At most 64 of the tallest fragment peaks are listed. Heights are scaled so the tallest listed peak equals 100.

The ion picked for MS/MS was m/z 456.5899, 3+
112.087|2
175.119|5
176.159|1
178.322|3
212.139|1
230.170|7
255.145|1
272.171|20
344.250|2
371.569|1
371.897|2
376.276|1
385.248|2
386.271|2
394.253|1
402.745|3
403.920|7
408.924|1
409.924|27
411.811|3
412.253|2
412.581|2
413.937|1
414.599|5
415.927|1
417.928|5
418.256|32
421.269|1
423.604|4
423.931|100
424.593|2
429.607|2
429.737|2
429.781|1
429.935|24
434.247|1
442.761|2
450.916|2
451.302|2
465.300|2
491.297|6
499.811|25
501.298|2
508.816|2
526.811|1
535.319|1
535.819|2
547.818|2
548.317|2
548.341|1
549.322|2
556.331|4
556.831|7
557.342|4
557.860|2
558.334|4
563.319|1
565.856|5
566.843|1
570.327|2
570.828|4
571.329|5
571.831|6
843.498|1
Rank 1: [+229.1629]-RDK[+229.1629]AS[+79.9663]PR
Estimated confidence: 0.99
Calculated monoisotopic mass: 1366.7488 Da | Intensity explained: 46% | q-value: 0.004 | Stretches of unproven order: none
Peak assignments: 423.931 [prec-H3PO4^3+] | 499.811 [b5-H3PO4^2+] | 272.171 [y2] | 230.170 [whole tag] | 175.119 [y1] | 442.761 [y6-H3PO4^2+] | 112.087 [immonium R-NH3] | 386.271 [b1] | 465.300 [b4^2+] | 501.298 [b2] | 385.248 [y5-H3PO4^2+] | 450.916 [prec-NH3^3+] | 255.145 [y2-NH3] | 429.781 [b3^2+] | 548.341 [b6-H3PO4^2+] | 421.269 [b3-NH3^2+]

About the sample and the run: Organism: Mus musculus. Conditions of this sample: strain: C57BL/6J; material: quadriceps muscle; extract: TiO2 phosphopeptide enrichment (acetyl-lysine flow-through); sex: female; mixed groups: young, aged, aged + Corylin, pooled reference. enzyme=trypsin. Acquisition instrument: Orbitrap Fusion Lumos.